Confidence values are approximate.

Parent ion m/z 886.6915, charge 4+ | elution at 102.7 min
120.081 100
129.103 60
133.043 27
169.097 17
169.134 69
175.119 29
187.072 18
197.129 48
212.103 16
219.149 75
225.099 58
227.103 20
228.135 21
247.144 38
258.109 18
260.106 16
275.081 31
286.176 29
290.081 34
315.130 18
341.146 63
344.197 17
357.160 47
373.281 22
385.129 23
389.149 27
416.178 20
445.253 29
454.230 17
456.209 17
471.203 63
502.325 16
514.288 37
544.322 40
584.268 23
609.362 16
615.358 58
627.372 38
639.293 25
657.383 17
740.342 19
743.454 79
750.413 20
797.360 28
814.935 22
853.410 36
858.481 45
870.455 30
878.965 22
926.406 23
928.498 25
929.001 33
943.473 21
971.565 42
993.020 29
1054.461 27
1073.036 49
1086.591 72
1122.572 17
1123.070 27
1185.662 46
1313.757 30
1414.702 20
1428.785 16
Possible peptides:
1. VFPVC[Carbamidomethyl]NPATGEQVC[Carbamidomethyl]EVQEADKVDIDKAVQAAR - 99%
PTMs: carbamidomethylation on C5 and carbamidomethylation on C14 | Theoretical neutral mass: 3542.7134 Da | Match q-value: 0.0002 | Protein's organism: Mus musculus | Order not fixed by the main ion series: V1-F2, V4-Q12, Q29-A31
Explained peaks: 120.081 immonium F; 743.454 y7+; 219.149 a2+; 1086.591 y10+; 169.134 internal PV-CO; 471.203 internal PVC[Carbamidomethyl]N; 615.358 y6+; 1073.036 y19++; 197.129 internal PV; 357.160 internal PVC[Carbamidomethyl]; 1185.662 y11+; 858.481 y8+; 971.565 y9+; 544.322 y5+; 247.144 b2+; 290.081 internal C[Carbamidomethyl]E; 929.001 y17++ iso1; 275.081 internal C[Carbamidomethyl]N; 870.455 y16-NH3++; 1313.757 y12+; 445.253 y4+; 993.020 y18++; 175.119 y1+; 797.360 b7-NH3+; 389.149 internal VC[Carbamidomethyl]E; 1123.070 y20++ iso1; 133.043 immonium C(cam); 639.293 internal PVC[Carbamidomethyl]NPA; 928.498 y17++; 584.268 internal PATGEQ; 814.935 y15++; 878.965 y16++; 228.135 internal QV; 750.413 y14++; 416.178 internal TGEQ; 258.109 internal EQ; 187.072 internal GE; 315.130 internal GEQ; 344.197 b3+; 456.209 internal PATGE; 169.097 internal PA; 1122.572 y20++; 657.383 y12++; 260.106 internal VC[Carbamidomethyl]; 1428.785 y13+; 212.103 internal NP

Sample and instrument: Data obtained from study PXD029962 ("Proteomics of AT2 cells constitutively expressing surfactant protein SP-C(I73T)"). The specimen is from Mus musculus. Digestion was done with trypsin. Instrument used: Q Exactive HF. Fragmentation used: HCD.